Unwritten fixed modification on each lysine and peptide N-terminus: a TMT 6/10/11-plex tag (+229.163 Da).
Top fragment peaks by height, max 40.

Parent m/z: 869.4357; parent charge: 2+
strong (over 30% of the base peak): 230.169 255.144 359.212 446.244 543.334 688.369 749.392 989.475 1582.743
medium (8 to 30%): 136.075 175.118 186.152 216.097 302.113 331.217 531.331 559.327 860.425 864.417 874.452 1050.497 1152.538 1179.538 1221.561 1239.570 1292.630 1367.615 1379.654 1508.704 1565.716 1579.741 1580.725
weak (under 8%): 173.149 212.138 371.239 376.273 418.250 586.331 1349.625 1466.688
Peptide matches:
1. ESIEWDYSQVPR, probability 0.99
PTMs: only the fixed ones
Elemental formula: C75[13C]4H117N18[15N]O25
Calculated mass: 1736.8573 Da
Mass error: -0.2 ppm
Intensity explained: 82%
Bonds covered: 11 of 11
Order not shown by the fragments: none
Fragment ions: 749.392: y6 | 989.475: b6 | 230.169: intact tag | 688.369: b4 | 446.244: b2 | 255.144: y2-NH3 | 359.212: b1 | 1050.497: y8 | 559.327: b3 | 331.217: a1 | 1179.538: y9 | 1379.654: y11 | 136.075: imm. Y | 531.331: a3 | 860.425: precursor-H2O^2+ | 175.118: y1 | 1367.615: b9 | 874.452: b5 | 1239.570: b8 | 1152.538: b7 | 302.113: internal-WD | 1292.630: y10 | 864.417: y7 | 1221.561: b8-H2O | 216.097: internal-SQ | 1349.625: b9-H2O | 371.239: y3 | 586.331: y5 | 1466.688: b10 | 418.250: a2

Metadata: Sample origin: Canis lupus familiaris. Recorded for this sample: strain: MDCK-II. Peptides were generated by digestion with trypsin. Acquired on Orbitrap Fusion Lumos.